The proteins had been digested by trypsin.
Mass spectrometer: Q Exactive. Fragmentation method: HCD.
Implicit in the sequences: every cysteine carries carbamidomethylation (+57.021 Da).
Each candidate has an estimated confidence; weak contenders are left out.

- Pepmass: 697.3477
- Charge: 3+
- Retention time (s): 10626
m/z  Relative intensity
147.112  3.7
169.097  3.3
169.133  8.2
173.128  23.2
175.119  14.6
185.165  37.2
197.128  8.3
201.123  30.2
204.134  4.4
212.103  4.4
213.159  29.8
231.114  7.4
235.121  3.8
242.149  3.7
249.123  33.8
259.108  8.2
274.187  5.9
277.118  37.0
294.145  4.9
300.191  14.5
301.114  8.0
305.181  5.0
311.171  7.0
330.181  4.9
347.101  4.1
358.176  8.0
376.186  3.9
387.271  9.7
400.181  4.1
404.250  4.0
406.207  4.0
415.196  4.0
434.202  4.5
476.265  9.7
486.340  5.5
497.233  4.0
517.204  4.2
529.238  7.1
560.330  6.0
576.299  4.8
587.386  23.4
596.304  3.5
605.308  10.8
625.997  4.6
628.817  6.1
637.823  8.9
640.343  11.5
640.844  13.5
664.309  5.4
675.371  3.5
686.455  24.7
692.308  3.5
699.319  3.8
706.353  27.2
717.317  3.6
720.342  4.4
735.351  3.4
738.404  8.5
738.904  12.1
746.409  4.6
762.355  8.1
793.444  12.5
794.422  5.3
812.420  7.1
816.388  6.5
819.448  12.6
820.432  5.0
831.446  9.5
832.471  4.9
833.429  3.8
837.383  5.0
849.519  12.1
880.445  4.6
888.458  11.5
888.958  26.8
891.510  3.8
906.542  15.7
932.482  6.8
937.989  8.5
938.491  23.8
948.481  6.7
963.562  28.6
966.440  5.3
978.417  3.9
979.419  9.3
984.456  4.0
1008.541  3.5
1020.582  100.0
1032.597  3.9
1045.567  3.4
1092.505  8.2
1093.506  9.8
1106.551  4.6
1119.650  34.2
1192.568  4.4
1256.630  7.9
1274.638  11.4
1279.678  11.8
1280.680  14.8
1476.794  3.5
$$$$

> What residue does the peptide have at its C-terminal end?
Residue: arginine (R).

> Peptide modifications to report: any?
No, nothing to report.

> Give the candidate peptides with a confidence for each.
1. SLVAACDVPAGTEITEAMVR [99%]

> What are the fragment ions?
b2 = 201.123, y6 = 706.353, a2 = 173.128, y1 = 175.119, b3 = 300.191, y12 = 1274.638, y5 = 605.308, y4 = 476.265, y12++ = 637.823, y12-H2O = 1256.630, y8 = 948.481, b8 = 816.388, y12-H2O++ = 628.817, y2 = 274.187, y10 = 1106.551, b7-H2O = 699.319, b7 = 717.317

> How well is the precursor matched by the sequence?
Theoretical m/z = 697.3467, thus error = +1.4 ppm.

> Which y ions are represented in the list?
y1, y2, y4, y5, y6, y8, y10 and y12.

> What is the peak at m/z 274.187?
m/z 274.187 is labelled y2, which refers to the last 2 residues (VR), charge 1+.

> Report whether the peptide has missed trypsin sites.
No, none.